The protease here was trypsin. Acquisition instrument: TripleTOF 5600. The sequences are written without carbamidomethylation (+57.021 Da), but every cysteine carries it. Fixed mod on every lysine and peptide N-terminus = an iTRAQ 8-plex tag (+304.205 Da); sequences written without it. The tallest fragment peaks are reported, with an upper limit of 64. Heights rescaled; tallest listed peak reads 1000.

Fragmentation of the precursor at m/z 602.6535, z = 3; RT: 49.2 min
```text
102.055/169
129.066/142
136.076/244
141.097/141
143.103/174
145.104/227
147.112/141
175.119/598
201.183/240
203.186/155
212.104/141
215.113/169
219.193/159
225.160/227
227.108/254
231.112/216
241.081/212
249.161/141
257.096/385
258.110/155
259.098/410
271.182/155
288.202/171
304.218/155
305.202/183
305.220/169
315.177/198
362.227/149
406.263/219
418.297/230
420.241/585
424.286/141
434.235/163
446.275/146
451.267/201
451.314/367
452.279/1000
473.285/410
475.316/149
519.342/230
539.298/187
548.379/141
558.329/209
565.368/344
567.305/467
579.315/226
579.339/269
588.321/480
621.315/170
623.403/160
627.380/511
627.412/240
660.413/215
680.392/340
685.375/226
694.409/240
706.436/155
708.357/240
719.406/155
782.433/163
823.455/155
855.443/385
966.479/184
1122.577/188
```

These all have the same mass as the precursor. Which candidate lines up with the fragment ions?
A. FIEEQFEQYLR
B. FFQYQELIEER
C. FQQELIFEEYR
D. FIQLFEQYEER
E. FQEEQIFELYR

A, namely FIEEQFEQYLR.

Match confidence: 99%
Fragment assignments: imm(E) at 102.055; imm(Y) at 136.076; y1 at 175.119; y2 at 288.202; a1 at 424.286; y3-NH3 at 434.235; y3 at 451.267; b1 at 452.279; b2 at 565.368; y4 at 579.315; b3 at 694.409; y5 at 708.357; b4 at 823.455; y6 at 855.443; y7-NH3 at 966.479